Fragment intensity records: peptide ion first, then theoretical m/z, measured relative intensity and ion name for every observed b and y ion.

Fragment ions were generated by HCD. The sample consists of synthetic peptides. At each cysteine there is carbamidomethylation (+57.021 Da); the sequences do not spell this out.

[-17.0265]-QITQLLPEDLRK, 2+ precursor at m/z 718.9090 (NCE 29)
147.113, 1 <y1>
303.214, 2 <y2>
326.171, 11 <b3>
379.214, 3 <y6++>
416.298, 12 <y3>
435.756, 2 <y7++>
454.230, 58 <b4>
492.298, 2 <y8++>
531.325, 3 <y4>
556.327, 2 <y9++>
567.314, 47 <b5>
606.851, 4 <y10++>
660.367, 2 <y5>
680.398, 4 <b6>
757.420, 100 <y6>
870.504, 25 <y7>
983.588, 9 <y8>
1111.647, 1 <y9>

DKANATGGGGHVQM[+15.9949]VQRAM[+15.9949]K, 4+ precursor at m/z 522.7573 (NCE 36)
147.113, 16 <y1>
244.129, 50 <b2>
250.627, 4 <b5++>
294.148, 6 <y2>
301.151, 10 <b6++>
315.166, 28 <b3>
358.172, 8 <b8++>
365.185, 4 <y3>
420.550, 12 <y10+++>
429.209, 22 <b4>
439.557, 6 <y11+++>
448.228, 4 <y7++>
458.564, 6 <y12+++>
477.571, 18 <y13+++>
483.723, 16 <b11++>
496.578, 44 <y14+++>
500.246, 46 <b5>
512.257, 20 <y8++>
521.286, 8 <y4>
530.261, 42 <y15+++>
533.257, 6 <b12++>
553.940, 16 <y16+++>
561.792, 22 <y9++>
575.281, 4 <b17+++>
591.954, 6 <y17+++>
597.286, 10 <b13++>
598.960, 4 <b18+++>
601.294, 6 <b6>
615.633, 12 <y18+++>
630.321, 10 <y10++>
647.972, 6 <b19+++>
649.345, 10 <y5>
658.315, 4 <b7>
658.832, 4 <y11++>
670.804, 2 <b14++>
687.342, 10 <y12++>
715.853, 24 <y13++>
744.364, 100 <y14++>
748.413, 4 <y6>
794.888, 46 <y15++>
829.380, 4 <b10>
830.406, 20 <y16++>
895.449, 4 <y7>
1023.507, 4 <y8>

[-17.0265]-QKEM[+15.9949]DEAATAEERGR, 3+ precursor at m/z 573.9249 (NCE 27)
175.119, 2 <y1>
194.624, 16 <y3++>
232.140, 4 <y2>
240.134, 66 <b2>
259.146, 35 <y4++>
359.186, 7 <y6++>
369.177, 26 <b3>
409.709, 11 <y7++>
445.228, 19 <y8++>
480.746, 60 <y9++>
502.205, 3 <b9++>
516.212, 15 <b4>
545.268, 79 <y10++>
602.781, 100 <y11++>
631.239, 17 <b5>
676.299, 62 <y12++>
740.820, 85 <y13++>
760.282, 4 <b6>
831.319, 5 <b7>
902.356, 3 <b8>
1203.483, 3 <b11>
1332.526, 3 <b12>

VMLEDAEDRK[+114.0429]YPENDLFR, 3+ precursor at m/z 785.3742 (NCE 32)
175.119, 10 <y1>
231.116, 32 <b2>
322.187, 2 <y2>
344.200, 5 <b3>
435.271, 27 <y3>
445.722, 3 <y7++>
550.298, 3 <y4>
664.341, 13 <y5>
726.373, 31 <y10++>
783.887, 12 <y11++>
793.384, 5 <y6>
848.408, 5 <y12++>
883.926, 46 <y13++>
890.437, 38 <y7>
941.440, 41 <y14++>
1005.961, 58 <y15++>
1053.500, 12 <y8>
1062.503, 100 <y16++>
1128.024, 22 <y17++>
1295.638, 3 <y9>

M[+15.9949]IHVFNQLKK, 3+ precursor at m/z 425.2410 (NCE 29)
147.113, 89 <y1>
275.208, 52 <y2>
315.700, 6 <y5++>
379.686, 20 <b6++>
388.292, 47 <y3>
389.235, 49 <y6++>
398.186, 27 <b3>
438.769, 28 <y7++>
497.254, 40 <b4>
507.298, 100 <y8++>
516.350, 26 <y4>
563.840, 6 <y9++>
630.393, 45 <y5>
644.323, 21 <b5>
758.365, 19 <b6>
777.462, 42 <y6>
876.530, 24 <y7>
886.424, 5 <b7>